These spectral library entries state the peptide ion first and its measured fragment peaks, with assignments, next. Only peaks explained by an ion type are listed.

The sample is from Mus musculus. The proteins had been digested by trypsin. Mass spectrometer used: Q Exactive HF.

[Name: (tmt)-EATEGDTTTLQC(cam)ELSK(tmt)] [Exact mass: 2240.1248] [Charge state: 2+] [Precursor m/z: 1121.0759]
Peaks
230.170,"100" (tag ion)
290.081,"4" (internal C(cam)E)
331.218,"27" (a1)
359.213,"50" (b1)
376.276,"33" (y1)
402.255,"12" (a2)
430.250,"31" (b2)
463.308,"36" (y2)
503.303,"7" (a3)
513.288,"4" (b3-H2O)
531.298,"21" (b3)
576.393,"22" (y3)
632.346,"9" (a4)
660.341,"21" (b4)
705.436,"10" (y4)
717.362,"8" (b5)
814.379,"4" (b6-H2O)
832.390,"46" (b6)
865.467,"17" (y5)
933.438,"10" (b7)
976.504,"6" (y6-NH3)
993.525,"9" (y6)
1016.475,"5" (b8-H2O)
1034.487,"9" (b8)
1106.612,"7" (y7)
1117.522,"8" (b9-H2O)
1135.533,"8" (b9)
1207.660,"4" (y8)
1248.617,"4" (b10)
1376.673,"4" (b11)
1409.754,"4" (y10)
1410.754,"5" (y10 13C)
Chance of being right: 0.99

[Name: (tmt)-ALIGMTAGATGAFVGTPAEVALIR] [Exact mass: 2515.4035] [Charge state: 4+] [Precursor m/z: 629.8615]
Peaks
104.054,"25" (imm M)
120.081,"55" (imm F)
141.103,"15" (internal PA-CO)
159.077,"12" (internal TG)
169.098,"17" (internal PA)
173.092,"10" (internal TA)
175.119,"27" (y1)
212.104,"13" (internal TAG-H2O)
230.114,"27" (internal TAG)
230.171,"17" (tag ion)
298.140,"21" (internal PAE)
301.208,"19" (b1)
414.292,"48" (b2)
434.767,"11" (y8++)
472.325,"20" (y4)
527.377,"47" (b3)
571.394,"27" (y5)
584.398,"100" (b4)
687.445,"14" (a5)
700.437,"28" (y6)
715.439,"49" (b5)
771.474,"28" (y7)
798.476,"26" (b6-H2O)
816.488,"20" (b6)
868.527,"69" (y8)
887.524,"9" (b7)
944.546,"14" (b8)
1008.586,"18" (y10-H2O)
1026.596,"34" (y10)
1125.663,"9" (y11)
Chance of being right: 0.99

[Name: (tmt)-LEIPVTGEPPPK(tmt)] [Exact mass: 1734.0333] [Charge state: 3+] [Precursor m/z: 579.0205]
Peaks
102.056,"8" (imm E)
159.077,"8" (internal TG)
167.118,"5" (internal PP-CO)
169.134,"6" (internal PV-CO)
187.071,"5" (internal GE)
195.113,"7" (internal PP)
197.129,"4" (internal PV)
230.170,"35" (tag ion)
237.168,"15" (y2++)
280.166,"9" (internal PVT-H2O)
285.694,"59" (y3++)
288.118,"3" (internal TGE)
298.175,"3" (internal PVT)
315.260,"7" (a1)
334.220,"16" (y4++)
343.254,"15" (b1)
376.276,"50" (y1)
444.302,"12" (a2)
472.297,"100" (b2)
473.330,"97" (y2)
552.372,"3" (y3-H2O)
557.387,"15" (a3)
570.382,"43" (y3)
585.382,"88" (b3)
667.435,"19" (y4)
682.434,"11" (b4)
753.507,"5" (a5)
781.504,"13" (b5)
882.555,"4" (b6)
939.576,"4" (b7)
Chance of being right: 0.99

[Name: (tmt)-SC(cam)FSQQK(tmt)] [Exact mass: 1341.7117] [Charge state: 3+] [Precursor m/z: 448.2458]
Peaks
101.072,"12" (imm Q)
120.081,"100" (imm F)
230.170,"74" (tag ion)
289.208,"12" (a1)
317.202,"36" (b1)
376.276,"51" (y1)
459.222,"4" (b2-H2O)
477.233,"72" (b2)
487.308,"21" (y2-NH3)
504.335,"24" (y2)
596.307,"24" (a3)
615.368,"11" (y3-NH3)
624.302,"16" (b3)
693.323,"8" (b4-H2O)
711.337,"5" (b4)
Chance of being right: 0.99